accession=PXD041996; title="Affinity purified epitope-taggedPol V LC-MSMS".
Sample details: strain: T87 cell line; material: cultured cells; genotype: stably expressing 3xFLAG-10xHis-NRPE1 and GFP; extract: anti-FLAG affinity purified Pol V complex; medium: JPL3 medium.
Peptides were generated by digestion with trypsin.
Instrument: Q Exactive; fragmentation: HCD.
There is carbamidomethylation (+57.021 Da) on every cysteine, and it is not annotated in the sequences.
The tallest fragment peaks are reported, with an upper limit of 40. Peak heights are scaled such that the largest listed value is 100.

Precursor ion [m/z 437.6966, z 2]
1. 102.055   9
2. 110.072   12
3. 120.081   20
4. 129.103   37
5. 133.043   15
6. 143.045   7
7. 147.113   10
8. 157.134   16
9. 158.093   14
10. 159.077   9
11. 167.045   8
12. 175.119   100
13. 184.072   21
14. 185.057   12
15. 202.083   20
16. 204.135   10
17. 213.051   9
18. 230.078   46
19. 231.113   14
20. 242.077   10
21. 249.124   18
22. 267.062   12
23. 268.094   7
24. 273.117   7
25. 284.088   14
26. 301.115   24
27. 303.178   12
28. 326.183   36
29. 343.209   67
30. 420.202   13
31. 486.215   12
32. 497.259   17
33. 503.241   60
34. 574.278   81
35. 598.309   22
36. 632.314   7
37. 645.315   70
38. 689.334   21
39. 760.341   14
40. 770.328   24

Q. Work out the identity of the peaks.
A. 175.119 y1, 343.209 y3, 503.241 y4, 574.278 y5, 645.315 y6, 760.341 y7, 230.078 b2, 301.115 b3, 158.093 y1-NH3, 326.183 y3-NH3, 486.215 y4-NH3, 213.051 b2-NH3, 284.088 b3-NH3, 202.083 a2, 273.117 a3, 133.043 Imm-C(cam)

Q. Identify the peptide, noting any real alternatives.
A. NDAACPAR (0.99)

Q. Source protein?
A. Basic endochitinase B (CHI-B, P19171), residues 103 to 110; the same sequence is also encoded elsewhere (other genes: 2).

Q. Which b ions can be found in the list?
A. b2 and b3.

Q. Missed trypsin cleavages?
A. Zero missed sites.

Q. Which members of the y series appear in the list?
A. y1, y3, y4, y5, y6 and y7.